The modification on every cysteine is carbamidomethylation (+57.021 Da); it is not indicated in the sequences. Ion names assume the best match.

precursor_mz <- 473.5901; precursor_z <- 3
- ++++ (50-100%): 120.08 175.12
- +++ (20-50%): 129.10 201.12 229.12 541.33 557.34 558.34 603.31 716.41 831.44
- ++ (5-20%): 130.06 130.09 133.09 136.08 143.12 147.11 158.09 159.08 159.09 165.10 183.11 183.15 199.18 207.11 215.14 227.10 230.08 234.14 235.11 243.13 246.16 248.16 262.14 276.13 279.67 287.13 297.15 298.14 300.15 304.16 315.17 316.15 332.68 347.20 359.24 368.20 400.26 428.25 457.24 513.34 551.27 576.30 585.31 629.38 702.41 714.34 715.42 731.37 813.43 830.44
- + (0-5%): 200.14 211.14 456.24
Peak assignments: y1 (175.12), y2 (304.16), y5 (603.31), y6 (731.37), b2 (200.14), b3 (315.17), b4 (428.25), b5 (541.33), y1-NH3 (158.09), y2-NH3 (287.13), y4-NH3 (457.24), y6-NH3 (714.34), b2-NH3 (183.11), b3-H2O (297.15), b3-NH3 (298.14), a4 (400.26), a5 (513.34), int(ADI) (300.15), imm F (120.08)
Proposed peptide: KADIIFQEGIER - very strong, 99%
Monoisotopic mass: 1417.7565 Da | Precursor mass error: -5.7 ppm | Cleavages seen: 8 of 11 | Measured neutral mass: 1417.748 Da | Residues whose order the peaks leave open: K1-A2, E8-I10

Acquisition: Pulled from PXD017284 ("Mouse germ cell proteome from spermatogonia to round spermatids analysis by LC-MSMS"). The origin of the sample is Mus musculus. Enzyme: trypsin. Mass spectrometer: Q Exactive HF. Fragmentation method: HCD.